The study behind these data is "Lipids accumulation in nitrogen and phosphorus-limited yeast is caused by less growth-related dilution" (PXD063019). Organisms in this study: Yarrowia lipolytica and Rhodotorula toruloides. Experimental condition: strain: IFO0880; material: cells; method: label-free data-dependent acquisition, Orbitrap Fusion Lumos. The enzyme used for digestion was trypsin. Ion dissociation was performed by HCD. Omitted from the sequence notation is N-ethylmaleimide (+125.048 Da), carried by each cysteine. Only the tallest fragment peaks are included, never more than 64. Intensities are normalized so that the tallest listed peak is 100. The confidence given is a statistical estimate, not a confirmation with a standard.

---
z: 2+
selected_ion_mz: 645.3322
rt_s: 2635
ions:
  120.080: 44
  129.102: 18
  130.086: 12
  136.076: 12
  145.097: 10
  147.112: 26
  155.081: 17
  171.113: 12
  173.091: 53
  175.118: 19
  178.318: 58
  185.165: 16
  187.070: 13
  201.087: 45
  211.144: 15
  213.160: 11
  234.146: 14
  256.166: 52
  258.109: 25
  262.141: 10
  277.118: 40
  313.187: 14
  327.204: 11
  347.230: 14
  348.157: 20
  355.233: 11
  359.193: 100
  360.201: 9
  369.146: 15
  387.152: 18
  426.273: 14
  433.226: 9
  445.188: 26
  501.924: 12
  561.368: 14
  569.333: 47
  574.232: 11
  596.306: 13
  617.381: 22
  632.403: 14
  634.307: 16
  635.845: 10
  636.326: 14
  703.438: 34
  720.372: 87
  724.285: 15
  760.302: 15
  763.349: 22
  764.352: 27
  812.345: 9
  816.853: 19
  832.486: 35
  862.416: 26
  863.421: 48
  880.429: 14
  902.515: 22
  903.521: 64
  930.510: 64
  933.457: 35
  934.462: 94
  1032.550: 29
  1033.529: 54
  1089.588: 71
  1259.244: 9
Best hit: AEGEAEAATIISK, 99%
Chemical formula: C54H92N14O22
Precursor error: -0.9 ppm
Intensity explained: 30%
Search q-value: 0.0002
What each peak is: 129.102 y1-18 | 130.086 y1-17 | 147.112 y1 | 173.091 a2 | 201.087 b2 | 234.146 y2 | 258.109 b3 | 347.230 y3 | 369.146 b4-18 | 387.152 b4 | 561.368 y5 | 632.403 y6 | 636.326 parent-18(2+) | 703.438 y7 | 812.345 b9-18 | 832.486 y8 | 903.521 y9 | 1032.550 y10 | 1089.588 y11
Probably co-isolated: RTFVTDPIPDK (2+), giving 262.141 y2 | 359.193 y3 | 569.333 y5 | 720.372 b6 | 930.510 b8